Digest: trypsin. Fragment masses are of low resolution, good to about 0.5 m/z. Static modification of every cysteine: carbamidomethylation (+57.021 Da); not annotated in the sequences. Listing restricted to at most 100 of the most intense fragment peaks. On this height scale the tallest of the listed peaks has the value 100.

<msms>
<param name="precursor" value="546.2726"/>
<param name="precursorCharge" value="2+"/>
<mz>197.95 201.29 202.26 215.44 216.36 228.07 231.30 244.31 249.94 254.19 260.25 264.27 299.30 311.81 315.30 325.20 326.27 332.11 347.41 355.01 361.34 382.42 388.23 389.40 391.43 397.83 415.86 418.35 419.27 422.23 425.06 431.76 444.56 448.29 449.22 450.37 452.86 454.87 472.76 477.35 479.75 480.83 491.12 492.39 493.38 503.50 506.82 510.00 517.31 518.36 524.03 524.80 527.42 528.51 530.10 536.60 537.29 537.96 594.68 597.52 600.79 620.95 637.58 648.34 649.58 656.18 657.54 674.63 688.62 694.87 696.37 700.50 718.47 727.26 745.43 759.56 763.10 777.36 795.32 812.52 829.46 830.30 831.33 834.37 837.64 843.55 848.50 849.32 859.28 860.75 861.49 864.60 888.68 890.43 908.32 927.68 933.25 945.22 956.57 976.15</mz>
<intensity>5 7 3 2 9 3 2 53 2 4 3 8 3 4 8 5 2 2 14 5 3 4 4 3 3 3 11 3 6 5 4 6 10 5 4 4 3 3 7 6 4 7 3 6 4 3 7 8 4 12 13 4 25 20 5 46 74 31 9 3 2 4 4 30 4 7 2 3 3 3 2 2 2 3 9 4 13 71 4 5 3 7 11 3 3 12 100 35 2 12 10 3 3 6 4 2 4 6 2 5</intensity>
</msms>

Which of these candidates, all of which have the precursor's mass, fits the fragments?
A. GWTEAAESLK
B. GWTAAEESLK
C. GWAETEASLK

The answer is C, GWAETEASLK. The number of matched b and y ions is 8 for A, 9 for B and 15 for C.

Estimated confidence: 99%
Fragment annotation: 260.25 y2+ | 347.41 y3+ | 418.35 y4+ | 648.34 y6+ | 777.36 y7+ | 848.50 y8+ | 244.31 b2+ | 315.30 b3+ | 444.56 b4+ | 745.43 b7+ | 415.86 y8-H2O++ | 527.42 b5-H2O+ | 216.36 a2+ | 537.29 precursor-H2O++ | 849.32 y8+ 13C